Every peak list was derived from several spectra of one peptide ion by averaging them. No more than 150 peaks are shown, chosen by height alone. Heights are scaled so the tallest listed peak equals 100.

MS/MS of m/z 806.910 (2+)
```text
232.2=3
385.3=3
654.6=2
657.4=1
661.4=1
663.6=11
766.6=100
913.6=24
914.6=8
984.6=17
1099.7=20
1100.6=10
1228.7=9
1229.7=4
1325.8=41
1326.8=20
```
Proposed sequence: TWPEDAFPLQPVGR (confident, 99%)
PTMs: none
Molecular formula: C75H109N19O21
Calculated mass: 1611.8045 Da
Explained intensity: 99%
Backbone bonds with an ion: 7 of 13
Matched peaks: y2 +GR = 232.2, y7 = 766.6, y8 +F = 913.6, y9 +A = 984.6, y10 +D = 1099.7, y11 +E = 1228.7, y12 +P = 1325.8, y12(2+) = 663.6, b3 +TWP = 385.3, y12-H2O(2+) = 654.6, y8 iso1 = 914.6, y10 iso1 = 1100.6, y11 iso1 = 1229.7, y12 iso1 = 1326.8

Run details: The sample under study is from Zea mays. For these spectra the fragmentation method was HCD. Fragment tolerance: 0.5 m/z.